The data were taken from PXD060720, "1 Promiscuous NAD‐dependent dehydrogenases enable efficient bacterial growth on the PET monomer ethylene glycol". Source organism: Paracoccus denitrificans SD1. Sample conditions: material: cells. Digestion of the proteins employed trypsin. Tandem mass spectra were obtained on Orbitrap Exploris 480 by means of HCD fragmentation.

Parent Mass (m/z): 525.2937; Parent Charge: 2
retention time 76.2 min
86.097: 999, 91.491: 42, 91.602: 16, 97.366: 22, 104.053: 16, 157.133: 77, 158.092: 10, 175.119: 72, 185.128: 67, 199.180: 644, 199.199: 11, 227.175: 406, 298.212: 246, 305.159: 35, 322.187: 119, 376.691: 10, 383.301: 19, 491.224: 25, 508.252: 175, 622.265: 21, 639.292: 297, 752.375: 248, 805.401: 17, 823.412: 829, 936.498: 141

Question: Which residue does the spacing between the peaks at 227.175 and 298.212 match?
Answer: Between the peaks lies a gap of 71.037, matching alanine (A), for which the residue mass is 71.037.

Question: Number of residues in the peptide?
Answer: 9 residues long.

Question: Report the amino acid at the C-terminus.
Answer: Arginine, i.e. R.

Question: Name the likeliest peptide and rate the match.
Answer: ILALMGEFR 99%

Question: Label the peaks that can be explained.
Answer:
y1 175.12
y2 322.19
y4 508.25
y5 639.29
y6 752.38
y6++ 376.69
y7 823.41
y8 936.50
b2 227.18
b3 298.21
y1-NH3 158.09
y2-NH3 305.16
y4-NH3 491.22
y5-NH3 622.27
y7-H2O 805.40
a2 199.18
int LA-CO 157.13
int LA 185.13
imm L/I 86.10
imm M 104.05